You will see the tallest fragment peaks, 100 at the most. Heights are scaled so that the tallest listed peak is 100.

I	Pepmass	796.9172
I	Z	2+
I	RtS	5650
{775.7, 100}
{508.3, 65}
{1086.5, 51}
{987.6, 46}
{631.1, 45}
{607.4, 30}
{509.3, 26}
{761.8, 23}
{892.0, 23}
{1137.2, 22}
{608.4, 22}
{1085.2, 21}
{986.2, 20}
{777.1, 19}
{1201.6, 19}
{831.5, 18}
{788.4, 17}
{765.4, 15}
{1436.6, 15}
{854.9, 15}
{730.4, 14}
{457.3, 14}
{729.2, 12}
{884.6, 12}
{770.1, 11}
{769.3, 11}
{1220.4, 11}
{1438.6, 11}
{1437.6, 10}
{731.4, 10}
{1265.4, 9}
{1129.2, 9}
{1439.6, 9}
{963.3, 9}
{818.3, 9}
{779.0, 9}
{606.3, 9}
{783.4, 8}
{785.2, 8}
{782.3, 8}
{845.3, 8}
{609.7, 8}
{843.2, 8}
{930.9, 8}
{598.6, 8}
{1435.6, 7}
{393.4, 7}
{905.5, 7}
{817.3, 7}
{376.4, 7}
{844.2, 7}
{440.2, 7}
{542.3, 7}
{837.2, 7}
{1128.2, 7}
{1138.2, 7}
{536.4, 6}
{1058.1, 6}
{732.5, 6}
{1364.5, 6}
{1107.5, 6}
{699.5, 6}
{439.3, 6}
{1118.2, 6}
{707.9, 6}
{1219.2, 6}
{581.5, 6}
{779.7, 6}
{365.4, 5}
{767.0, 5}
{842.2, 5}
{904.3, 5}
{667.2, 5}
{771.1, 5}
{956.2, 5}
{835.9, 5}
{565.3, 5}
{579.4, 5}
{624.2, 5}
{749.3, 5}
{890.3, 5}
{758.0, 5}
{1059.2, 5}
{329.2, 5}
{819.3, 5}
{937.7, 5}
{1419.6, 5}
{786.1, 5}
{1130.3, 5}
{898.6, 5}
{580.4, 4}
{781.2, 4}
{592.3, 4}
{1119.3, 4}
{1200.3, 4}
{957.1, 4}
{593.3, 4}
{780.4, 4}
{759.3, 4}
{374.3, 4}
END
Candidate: [TMT6plex]-YDVPLSWEQAR
Confidence: probable, 90%
Calculated monoisotopic mass: 1591.8197 Da; Error: +0.1 ppm; Explained intensity: 18%; Bonds covered: 5 of 10; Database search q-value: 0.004; Protein: Germinal-center associated nuclear protein (MCM3AP, O60318); Position in protein: 1786-1796; Order taken from the database: Y1-D2, P4-L5, W7-E8, Q9-R11
Fragment annotation: 374.3 = y3+ | 508.3 = b2+ | 509.3 = b2+ isotope | 579.4 = a3+ | 607.4 = b3+ | 817.3 = b5+ | 904.3 = b6+ | 986.2 = y8+ | 1085.2 = y9+ | 1201.6 = b8-H2O+

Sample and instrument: This one is from Homo sapiens. The protease used was trypsin. Fragmentation was carried out by CID, with Orbitrap Fusion as the instrument. Low-resolution MS/MS; allow 0.5 m/z on fragment masses.